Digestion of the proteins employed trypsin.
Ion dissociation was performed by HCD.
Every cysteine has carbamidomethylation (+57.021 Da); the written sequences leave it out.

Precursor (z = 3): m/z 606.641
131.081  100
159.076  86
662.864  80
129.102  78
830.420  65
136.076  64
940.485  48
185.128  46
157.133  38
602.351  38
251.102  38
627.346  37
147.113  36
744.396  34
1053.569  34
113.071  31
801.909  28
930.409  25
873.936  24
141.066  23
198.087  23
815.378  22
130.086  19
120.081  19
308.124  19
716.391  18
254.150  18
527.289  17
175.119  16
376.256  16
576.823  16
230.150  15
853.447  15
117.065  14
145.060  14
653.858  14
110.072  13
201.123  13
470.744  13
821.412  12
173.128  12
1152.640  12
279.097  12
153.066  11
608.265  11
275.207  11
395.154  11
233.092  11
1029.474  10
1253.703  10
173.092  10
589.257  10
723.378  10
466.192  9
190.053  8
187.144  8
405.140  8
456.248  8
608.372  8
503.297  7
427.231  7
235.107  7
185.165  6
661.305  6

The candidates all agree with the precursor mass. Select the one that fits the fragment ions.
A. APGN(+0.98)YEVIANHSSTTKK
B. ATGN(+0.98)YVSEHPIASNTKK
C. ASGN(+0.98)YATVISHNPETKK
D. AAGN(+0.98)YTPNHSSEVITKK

C, peptide ASGN(+0.98)YATVISHNPETKK.

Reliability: 99%
Fragment matches:
147.11  y1 +K
275.21  y2 +K
376.26  y3 +T
602.35  y5 +PE
716.39  y6 +N
853.45  y7 +H
427.23  y7^2
940.49  y8 +S
470.74  y8^2
1053.57  y9 +I
527.29  y9^2
1152.64  y10 +V
576.82  y10^2
627.35  y11^2 +T
662.86  y12^2 +A
744.40  y13^2 +Y
801.91  y14^2 +N(+0.98)
830.42  y15^2 +G
873.94  y16^2 +S
159.08  b2 +AS
129.10  y1-H2O
130.09  y1-NH3
653.86  y12-H2O^2
821.41  y15-H2O^2
141.07  b2-H2O
198.09  b3-H2O
131.08  a2
117.07  internal-SG-CO
145.06  internal-SG
173.09  internal-AT
173.13  internal-TV-CO
201.12  internal-TV
230.15  internal-TK
235.11  internal-YA
251.10  internal-N(+0.98)Y-CO
279.10  internal-N(+0.98)Y
456.25  internal-PETK
110.07  immonium H
136.08  immonium Y